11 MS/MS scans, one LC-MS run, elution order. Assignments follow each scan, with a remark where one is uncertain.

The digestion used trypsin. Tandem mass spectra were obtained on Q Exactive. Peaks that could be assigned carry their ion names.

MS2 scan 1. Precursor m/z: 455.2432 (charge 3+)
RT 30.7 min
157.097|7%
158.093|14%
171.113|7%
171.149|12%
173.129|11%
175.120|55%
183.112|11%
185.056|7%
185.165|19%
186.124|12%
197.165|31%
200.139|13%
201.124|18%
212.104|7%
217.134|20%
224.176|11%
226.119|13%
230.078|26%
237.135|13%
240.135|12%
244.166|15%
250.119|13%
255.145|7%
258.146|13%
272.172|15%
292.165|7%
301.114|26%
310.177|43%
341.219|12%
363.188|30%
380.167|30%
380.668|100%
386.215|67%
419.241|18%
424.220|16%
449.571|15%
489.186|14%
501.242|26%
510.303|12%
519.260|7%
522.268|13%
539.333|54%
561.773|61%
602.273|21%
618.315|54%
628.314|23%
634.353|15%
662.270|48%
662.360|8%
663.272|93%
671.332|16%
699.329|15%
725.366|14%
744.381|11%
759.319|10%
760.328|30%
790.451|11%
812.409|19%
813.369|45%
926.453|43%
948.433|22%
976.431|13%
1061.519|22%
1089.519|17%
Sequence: no reliable match

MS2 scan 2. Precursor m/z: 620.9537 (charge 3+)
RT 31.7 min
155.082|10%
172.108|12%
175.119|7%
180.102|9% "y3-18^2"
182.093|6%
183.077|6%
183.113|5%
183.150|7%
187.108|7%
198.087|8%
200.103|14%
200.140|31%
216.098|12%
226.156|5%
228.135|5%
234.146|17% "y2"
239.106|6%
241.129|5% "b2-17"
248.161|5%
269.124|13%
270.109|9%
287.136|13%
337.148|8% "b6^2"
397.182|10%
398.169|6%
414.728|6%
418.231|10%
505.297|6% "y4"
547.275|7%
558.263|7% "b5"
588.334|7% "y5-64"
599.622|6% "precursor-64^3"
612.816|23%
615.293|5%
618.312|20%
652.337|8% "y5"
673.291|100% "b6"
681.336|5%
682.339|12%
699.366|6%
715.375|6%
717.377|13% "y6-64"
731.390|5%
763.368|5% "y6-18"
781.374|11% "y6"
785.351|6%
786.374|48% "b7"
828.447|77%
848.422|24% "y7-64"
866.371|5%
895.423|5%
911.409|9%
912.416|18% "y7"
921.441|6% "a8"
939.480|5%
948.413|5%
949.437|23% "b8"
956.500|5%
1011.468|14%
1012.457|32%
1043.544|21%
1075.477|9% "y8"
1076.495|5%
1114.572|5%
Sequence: TREGNDLYMEM[Oxidation]KE[Methyl]SK (tentative); TREGNDLYMEM[Oxidation]K[Methyl]ESK (doubtful)

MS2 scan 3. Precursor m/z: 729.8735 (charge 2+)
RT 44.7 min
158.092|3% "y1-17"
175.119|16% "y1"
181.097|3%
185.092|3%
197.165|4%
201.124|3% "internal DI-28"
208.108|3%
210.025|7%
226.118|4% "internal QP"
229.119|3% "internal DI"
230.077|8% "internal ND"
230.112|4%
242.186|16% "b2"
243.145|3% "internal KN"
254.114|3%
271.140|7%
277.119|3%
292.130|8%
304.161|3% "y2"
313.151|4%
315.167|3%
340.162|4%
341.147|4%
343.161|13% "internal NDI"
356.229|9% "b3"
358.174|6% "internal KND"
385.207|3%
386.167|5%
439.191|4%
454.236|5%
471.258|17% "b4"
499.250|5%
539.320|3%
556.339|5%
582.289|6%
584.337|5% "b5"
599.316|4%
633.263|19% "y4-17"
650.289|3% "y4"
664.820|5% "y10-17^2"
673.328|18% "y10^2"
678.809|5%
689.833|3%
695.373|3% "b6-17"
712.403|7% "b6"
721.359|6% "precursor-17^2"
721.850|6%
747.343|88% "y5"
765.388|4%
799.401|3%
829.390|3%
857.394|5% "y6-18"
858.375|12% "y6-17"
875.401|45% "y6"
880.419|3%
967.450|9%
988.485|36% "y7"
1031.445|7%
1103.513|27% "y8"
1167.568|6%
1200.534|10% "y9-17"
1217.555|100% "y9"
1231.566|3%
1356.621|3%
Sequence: IKNDIQPW[Dioxidation]QER (fairly confident)
Modified residues: dioxidation on W8
Intensity explained: 76%
Stretches of unproven order: W8-Q9

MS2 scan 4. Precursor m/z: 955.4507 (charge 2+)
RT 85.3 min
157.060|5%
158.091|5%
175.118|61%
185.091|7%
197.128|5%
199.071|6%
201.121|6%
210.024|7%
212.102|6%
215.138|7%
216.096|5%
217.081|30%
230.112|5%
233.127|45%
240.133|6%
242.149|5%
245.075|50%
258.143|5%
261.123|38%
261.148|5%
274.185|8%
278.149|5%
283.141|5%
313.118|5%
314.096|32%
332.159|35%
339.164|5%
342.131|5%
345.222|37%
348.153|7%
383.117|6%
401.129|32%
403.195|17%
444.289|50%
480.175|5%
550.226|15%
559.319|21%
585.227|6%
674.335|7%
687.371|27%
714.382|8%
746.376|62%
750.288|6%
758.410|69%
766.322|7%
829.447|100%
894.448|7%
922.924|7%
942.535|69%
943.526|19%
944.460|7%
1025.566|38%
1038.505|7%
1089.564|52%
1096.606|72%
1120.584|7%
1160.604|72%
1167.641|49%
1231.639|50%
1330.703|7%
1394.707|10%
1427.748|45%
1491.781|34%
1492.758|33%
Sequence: no reliable match

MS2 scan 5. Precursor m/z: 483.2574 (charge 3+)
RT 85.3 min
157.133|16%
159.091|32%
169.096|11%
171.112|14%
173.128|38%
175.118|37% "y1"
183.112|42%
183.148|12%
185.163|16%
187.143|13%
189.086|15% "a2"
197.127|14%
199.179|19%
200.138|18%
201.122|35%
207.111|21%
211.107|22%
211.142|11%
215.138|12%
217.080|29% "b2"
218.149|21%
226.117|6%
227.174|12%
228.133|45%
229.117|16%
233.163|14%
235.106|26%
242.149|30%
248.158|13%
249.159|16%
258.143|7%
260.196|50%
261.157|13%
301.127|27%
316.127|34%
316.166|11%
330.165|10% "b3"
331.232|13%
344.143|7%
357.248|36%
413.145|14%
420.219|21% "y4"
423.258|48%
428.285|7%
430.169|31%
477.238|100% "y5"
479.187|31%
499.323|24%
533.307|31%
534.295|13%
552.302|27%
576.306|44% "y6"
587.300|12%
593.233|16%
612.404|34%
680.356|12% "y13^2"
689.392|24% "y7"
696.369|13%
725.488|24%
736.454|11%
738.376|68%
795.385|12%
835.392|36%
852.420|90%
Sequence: SEIDDVVLVGGSTR as its M+1 isotope (confident)
Modified residues: none
Intensity explained: 18%
Stretches of unproven order: D4-V7, G11-T13

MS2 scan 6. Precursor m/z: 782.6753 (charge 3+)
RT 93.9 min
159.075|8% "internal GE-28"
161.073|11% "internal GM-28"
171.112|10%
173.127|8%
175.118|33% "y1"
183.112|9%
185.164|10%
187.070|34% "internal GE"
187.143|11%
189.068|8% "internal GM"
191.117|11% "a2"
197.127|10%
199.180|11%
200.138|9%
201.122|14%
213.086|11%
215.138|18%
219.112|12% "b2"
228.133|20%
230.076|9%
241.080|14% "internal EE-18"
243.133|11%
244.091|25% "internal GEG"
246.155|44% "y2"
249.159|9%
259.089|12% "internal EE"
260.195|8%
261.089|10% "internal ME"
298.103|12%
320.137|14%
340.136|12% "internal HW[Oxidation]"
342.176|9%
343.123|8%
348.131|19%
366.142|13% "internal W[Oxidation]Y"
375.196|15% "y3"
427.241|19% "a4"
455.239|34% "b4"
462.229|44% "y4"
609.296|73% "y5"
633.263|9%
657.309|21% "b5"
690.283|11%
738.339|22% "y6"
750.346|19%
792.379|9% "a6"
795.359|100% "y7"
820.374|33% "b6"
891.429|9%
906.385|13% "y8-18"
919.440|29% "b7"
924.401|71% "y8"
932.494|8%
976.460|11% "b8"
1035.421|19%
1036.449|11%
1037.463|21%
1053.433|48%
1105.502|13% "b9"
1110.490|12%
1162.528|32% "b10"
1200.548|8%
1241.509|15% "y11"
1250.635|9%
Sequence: AFVHW[Oxidation]YVGEGMEEGEFSEAR (leaning)

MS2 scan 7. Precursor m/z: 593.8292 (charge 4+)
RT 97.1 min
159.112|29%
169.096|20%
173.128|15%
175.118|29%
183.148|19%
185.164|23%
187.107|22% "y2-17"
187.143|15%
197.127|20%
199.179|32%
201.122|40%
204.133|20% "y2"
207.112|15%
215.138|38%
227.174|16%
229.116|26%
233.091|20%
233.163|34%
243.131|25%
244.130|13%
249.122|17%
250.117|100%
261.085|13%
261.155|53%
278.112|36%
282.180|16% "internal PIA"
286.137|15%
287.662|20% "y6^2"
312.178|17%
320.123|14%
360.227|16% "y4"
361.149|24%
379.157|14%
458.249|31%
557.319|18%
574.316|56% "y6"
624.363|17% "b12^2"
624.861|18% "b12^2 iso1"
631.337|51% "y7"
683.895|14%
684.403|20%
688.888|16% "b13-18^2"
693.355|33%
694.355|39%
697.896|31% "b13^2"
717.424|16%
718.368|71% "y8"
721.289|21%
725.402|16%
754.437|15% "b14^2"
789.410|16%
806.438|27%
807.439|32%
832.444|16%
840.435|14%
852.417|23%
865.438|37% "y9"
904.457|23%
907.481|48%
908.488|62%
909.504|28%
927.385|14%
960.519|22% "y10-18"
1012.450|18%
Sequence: VGLKNPNRPIASFIFSGP[Oxidation]TGVGK (tentative)

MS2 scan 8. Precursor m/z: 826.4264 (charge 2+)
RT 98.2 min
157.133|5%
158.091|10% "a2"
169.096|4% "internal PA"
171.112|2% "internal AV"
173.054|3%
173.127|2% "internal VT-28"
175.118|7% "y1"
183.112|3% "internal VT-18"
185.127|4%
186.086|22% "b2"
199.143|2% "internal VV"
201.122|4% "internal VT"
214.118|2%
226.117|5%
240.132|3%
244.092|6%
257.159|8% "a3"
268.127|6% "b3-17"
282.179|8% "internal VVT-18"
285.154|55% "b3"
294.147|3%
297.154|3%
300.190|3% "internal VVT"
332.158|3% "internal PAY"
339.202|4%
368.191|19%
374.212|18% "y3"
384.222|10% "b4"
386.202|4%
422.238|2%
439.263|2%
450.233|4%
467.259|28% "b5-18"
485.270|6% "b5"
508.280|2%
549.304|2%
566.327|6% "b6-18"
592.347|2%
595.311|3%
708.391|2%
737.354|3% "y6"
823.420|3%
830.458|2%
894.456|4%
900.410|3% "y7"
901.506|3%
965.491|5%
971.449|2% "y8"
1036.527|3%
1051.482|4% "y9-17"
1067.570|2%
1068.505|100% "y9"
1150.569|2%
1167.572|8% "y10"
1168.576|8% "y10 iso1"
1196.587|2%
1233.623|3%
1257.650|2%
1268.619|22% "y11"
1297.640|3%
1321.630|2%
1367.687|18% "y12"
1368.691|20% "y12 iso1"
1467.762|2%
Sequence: NAVVTVPAYFTDAQR (leaning)

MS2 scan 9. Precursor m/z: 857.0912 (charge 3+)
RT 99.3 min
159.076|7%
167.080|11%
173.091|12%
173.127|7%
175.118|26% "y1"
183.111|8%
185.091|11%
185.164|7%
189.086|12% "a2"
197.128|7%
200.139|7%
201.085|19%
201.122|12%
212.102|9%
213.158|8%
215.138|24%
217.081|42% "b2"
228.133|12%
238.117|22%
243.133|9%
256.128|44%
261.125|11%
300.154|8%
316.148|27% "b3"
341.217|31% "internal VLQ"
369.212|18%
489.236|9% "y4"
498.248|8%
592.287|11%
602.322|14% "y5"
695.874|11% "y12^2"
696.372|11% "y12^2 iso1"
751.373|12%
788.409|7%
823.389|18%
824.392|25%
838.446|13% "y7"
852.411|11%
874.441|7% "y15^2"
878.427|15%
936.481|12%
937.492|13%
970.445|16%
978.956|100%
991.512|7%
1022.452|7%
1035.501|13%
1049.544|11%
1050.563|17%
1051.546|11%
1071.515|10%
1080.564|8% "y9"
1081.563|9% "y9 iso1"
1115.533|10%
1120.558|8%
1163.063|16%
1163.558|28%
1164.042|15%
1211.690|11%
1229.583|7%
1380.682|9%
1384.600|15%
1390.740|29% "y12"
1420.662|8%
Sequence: SEVFSTAVDNQPNVEIHVLQGER as its M+1 isotope (tentative); SEVFSTAVDN[Deamidated]QPNVEIHVLQGER (doubtful); SEVFSTAVDNQ[Deamidated]PNVEIHVLQGER (doubtful)

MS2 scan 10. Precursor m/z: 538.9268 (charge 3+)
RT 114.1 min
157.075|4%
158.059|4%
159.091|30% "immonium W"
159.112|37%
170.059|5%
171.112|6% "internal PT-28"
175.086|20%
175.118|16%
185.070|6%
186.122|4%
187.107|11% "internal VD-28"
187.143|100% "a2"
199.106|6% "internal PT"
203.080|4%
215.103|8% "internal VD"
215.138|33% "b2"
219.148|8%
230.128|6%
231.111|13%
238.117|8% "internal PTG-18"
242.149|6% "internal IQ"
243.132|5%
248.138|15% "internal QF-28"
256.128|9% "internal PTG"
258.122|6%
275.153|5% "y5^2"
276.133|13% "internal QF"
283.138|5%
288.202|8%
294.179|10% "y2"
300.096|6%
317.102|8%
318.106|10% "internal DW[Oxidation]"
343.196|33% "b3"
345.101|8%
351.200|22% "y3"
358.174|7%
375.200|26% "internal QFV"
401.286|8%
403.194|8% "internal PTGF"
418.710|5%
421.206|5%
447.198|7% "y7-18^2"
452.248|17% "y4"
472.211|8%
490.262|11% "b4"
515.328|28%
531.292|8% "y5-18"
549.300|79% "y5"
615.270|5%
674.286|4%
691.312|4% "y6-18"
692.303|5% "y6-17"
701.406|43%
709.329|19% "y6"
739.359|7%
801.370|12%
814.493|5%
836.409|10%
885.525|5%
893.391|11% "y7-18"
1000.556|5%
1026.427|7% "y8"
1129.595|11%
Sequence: TIQFVDW[Oxidation]C[Carbamidomethyl]PTGFK (leaning)

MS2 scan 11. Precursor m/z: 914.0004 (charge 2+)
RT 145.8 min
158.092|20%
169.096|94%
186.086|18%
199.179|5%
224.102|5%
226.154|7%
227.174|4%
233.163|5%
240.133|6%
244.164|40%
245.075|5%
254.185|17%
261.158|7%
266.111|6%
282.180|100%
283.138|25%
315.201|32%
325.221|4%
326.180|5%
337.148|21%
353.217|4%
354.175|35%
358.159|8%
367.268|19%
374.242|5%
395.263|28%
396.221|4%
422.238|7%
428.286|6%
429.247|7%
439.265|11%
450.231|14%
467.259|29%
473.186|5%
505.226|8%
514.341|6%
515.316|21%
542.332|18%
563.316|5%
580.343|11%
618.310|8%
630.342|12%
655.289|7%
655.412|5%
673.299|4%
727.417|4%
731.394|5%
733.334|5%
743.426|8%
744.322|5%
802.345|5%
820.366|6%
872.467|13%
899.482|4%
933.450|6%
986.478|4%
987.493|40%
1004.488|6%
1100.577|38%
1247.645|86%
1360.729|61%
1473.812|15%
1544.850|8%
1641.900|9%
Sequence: unassigned